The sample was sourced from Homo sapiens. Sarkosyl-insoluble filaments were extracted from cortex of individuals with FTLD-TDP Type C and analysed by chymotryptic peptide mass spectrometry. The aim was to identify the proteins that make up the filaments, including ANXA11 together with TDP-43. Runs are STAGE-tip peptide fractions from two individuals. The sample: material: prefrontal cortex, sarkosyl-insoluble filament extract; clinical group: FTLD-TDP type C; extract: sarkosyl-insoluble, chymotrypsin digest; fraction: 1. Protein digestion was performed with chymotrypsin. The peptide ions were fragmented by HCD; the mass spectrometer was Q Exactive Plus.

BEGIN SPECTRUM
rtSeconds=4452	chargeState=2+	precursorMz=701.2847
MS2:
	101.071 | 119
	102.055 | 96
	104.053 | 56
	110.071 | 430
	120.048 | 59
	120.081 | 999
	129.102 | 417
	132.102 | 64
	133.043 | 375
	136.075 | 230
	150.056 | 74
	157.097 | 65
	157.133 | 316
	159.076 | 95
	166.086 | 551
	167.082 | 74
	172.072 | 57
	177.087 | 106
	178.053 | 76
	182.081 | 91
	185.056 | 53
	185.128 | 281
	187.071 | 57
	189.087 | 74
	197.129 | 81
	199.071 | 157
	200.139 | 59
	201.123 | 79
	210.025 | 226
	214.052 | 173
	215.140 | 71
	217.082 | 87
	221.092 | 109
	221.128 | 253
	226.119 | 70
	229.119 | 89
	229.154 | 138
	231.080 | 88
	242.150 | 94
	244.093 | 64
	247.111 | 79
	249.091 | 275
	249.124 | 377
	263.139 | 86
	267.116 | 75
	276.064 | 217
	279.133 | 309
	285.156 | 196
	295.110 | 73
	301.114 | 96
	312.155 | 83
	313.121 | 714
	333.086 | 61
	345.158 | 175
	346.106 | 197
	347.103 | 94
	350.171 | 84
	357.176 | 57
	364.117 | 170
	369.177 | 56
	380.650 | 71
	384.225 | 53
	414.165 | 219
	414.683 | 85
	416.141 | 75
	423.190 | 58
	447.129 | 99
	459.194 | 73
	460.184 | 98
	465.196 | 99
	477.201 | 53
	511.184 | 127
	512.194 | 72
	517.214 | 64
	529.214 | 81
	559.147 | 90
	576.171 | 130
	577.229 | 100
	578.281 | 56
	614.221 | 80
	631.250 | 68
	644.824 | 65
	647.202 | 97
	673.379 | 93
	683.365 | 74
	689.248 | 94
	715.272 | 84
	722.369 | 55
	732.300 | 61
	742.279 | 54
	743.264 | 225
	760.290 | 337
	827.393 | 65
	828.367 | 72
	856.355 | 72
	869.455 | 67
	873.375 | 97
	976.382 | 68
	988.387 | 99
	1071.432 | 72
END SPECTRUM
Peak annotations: y1 +F at 166.086 | y2 +M(ox) at 313.121 | y3 +T at 414.165 | b2 +LA at 185.128 | b3 +C(cam) at 345.158 | b4 +D at 460.184 | b6 +GN at 631.250 | b7 +E at 760.290 | b8 +I at 873.375 | y2-CH4SO at 249.124 | y2-H2O at 295.110 | y3-CH4SO at 350.171 | y4-CH4SO at 465.196 | y4-H2O at 511.184 | y5-CH4SO at 578.281 | b6-NH3 at 614.221 | b7-H2O at 742.279 | b7-NH3 at 743.264 | b8-NH3 at 856.355 | b10-H2O at 1071.432 | a2 at 157.133 | a7 at 732.300 | internal GNE at 301.114 | internal C(cam)DG at 333.086 | internal DTM(ox)-H2O at 346.106 | internal AC(cam)D at 347.103 | internal NEI at 357.176 | internal DTM(ox) at 364.117 | internal DGNE at 416.141 | internal C(cam)DGN at 447.129 | internal IDTM(ox) at 477.201 | Imm-E at 102.055 | Imm-M at 104.053 | Imm-F at 120.081 | Imm-C(cam) at 133.043
First choice: LAC(cam)DGNEIDTM(ox)F
Confidence in the match: 99%
Elemental formula: C57H88N14O23S2; Share of listed intensity explained: 48%; Bonds covered: 9 of 11; Measured neutral mass: 1400.555 Da; Order not shown by the fragments: L1-A2, G5-N6